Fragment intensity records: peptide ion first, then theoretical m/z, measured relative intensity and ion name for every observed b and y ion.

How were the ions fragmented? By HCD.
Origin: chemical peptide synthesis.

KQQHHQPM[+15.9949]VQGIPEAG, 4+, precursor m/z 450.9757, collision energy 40
147.076 711 = y2
257.161 36 = b2
330.172 48 = b5^2
344.500 193 = b8^3
373.172 108 = y4
377.522 24 = b9^3
385.219 36 = b3
394.202 470 = b6^2
420.208 72 = b10^3
439.216 72 = b11^3
442.728 277 = b7^2
516.246 1000 = b8^2
522.278 181 = b4
543.277 72 = y6
552.275 205 = b14^3
565.780 458 = b9^2
629.809 193 = b10^2
658.320 638 = b11^2
659.337 349 = b5
714.862 48 = b12^2
787.396 410 = b6
1031.484 24 = b8

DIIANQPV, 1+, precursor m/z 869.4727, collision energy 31
118.086 80 = y1
215.139 510 = y2
229.118 800 = b2
342.202 1000 = b3
343.198 100 = y3
413.239 440 = b4
527.282 160 = b5
655.341 620 = b6

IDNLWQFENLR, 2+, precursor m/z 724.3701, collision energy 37
175.119 190 = y1
229.118 330 = b2
288.203 70 = y2
343.161 590 = b3
402.246 190 = y3
456.245 70 = b4
531.289 160 = y4
642.325 50 = b5
678.357 450 = y5
806.416 600 = y6
992.495 1000 = y7
1105.579 150 = y8
1219.622 130 = y9
1334.649 110 = y10

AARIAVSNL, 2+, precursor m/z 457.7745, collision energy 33
132.102 340 = y1
143.081 30 = b2
242.156 80 = b5^2
246.145 150 = y2
291.690 30 = b6^2
299.183 190 = b3
333.177 50 = y3
335.206 50 = b7^2
392.227 10 = b8^2
412.267 120 = b4
483.304 1000 = b5
582.372 890 = b6
669.404 400 = b7
772.468 20 = y7
783.447 550 = b8